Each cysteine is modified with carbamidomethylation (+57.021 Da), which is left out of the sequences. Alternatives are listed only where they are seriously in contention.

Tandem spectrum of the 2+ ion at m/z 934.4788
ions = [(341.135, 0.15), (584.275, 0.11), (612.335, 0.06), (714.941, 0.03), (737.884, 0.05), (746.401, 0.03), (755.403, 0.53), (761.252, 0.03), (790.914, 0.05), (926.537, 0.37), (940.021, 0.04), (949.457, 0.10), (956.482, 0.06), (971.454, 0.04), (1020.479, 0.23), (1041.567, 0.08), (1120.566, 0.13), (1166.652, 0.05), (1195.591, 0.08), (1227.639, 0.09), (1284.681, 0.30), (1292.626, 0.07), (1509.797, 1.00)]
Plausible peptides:
1. [Acetyl]-ASSAPQGSVDPLTGKDPAK 90%
Formula: C79H130N22O30
Intensity explained: 73%
Cleavages seen: 6 of 18
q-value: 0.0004
Observed mass: 1866.943 Da
Peaks accounted for:
* 926.54 = y9
* 1041.57 = y10
* 1227.64 = y12
* 1284.68 = y13
* 1509.80 = y15
* 755.40 = y15++
* 790.91 = y16++
* 584.28 = b6
* 746.40 = y15-H2O++
* 1292.63 = b14-H2O
* 612.34 = int. PLTGKD

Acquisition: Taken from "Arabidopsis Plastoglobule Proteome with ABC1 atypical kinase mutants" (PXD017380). This one is from Arabidopsis thaliana. Sample conditions: strain: Col-0; time: 2.5 weeks growth; medium: soil, 16 hour photoperiod. Protein cleavage by trypsin. Spectra were acquired on Q Exactive.